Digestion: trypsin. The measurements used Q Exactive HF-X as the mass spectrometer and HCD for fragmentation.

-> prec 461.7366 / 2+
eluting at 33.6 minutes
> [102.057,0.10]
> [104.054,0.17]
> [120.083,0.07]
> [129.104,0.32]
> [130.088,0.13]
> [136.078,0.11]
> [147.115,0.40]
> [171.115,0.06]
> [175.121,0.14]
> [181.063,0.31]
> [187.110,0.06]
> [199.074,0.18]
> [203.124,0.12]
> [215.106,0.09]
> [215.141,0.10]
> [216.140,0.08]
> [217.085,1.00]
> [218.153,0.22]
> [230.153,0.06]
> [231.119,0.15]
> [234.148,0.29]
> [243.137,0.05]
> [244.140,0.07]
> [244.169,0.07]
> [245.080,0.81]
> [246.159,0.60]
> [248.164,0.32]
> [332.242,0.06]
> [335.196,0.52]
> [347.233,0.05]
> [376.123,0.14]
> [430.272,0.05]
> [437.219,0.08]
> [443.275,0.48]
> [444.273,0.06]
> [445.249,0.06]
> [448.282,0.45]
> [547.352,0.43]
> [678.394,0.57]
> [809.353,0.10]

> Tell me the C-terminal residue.
It is lysine (K).

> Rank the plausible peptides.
{"DEMVITSK": 0.99}

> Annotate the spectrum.
147.115  y1
234.148  y2
335.196  y3
448.282  y4
547.352  y5
678.394  y6
245.080  b2
376.123  b3
129.104  y1-H2O
130.088  y1-NH3
430.272  y4-H2O
217.085  a2
203.124  MV-CO internal
215.141  IT internal
231.119  MV internal
102.057  imm E
104.054  imm M